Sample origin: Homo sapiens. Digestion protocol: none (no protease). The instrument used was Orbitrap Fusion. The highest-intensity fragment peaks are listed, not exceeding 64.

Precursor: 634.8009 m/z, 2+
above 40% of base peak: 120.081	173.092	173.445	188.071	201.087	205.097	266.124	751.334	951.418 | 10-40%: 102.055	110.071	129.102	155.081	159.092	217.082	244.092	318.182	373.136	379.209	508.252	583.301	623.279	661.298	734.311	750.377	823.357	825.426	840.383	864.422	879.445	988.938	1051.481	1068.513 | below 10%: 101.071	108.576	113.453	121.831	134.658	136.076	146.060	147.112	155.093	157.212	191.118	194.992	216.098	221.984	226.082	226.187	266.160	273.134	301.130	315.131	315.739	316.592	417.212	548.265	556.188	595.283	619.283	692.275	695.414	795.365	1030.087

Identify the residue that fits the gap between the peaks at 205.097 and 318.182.
It works out to 113.085, which fits leucine or isoleucine (L/I) (residue mass 113.084).

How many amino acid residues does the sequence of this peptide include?
Number of residues: 10.

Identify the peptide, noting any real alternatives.
AENEELHQLW (prob. 0.99)

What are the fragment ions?
| m/z | ion |
|---|---|
| 205.097 | y1 |
| 318.182 | y2 |
| 583.301 | y4 |
| 825.426 | y6 |
| 1068.513 | y8 |
| 201.087 | b2 |
| 315.131 | b3 |
| 823.357 | b7 |
| 951.418 | b8 |
| 1051.481 | y8-NH3 |
| 556.188 | b5-NH3 |
| 173.092 | a2 |
| 795.365 | a7 |
| 373.136 | internal ENE |
| 379.209 | internal LHQ |
| 508.252 | internal ELHQ |
| 101.071 | Q immonium |
| 102.055 | E immonium |
| 110.071 | H immonium |
| 159.092 | W immonium |